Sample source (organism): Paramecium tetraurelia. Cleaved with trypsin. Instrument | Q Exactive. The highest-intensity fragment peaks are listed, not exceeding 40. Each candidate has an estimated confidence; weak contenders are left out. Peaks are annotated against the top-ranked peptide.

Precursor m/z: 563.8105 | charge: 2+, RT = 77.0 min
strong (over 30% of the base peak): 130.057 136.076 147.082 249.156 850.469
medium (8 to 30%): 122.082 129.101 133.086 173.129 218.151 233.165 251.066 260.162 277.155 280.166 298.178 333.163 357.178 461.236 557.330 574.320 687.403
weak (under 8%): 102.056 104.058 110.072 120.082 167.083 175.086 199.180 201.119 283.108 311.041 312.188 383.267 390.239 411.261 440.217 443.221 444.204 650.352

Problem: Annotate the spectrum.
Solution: 129.101 y1-H2O, 136.076 imm(Y), 218.151 y2, 277.155 b2, 357.178 int. IQD, 390.239 int. LYI, 440.217 b3, 443.221 y4-H2O, 461.236 y4, 574.320 y5, 687.403 y6, 850.469 y7

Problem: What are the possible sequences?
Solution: YLYIIQDAK
Conf.: high
Close rivals: none close

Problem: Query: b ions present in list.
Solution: b2 and b3.

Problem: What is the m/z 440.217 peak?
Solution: The peak at m/z 440.217 is the ion b3, which here means the first 3 residues (YLY), charge 1+.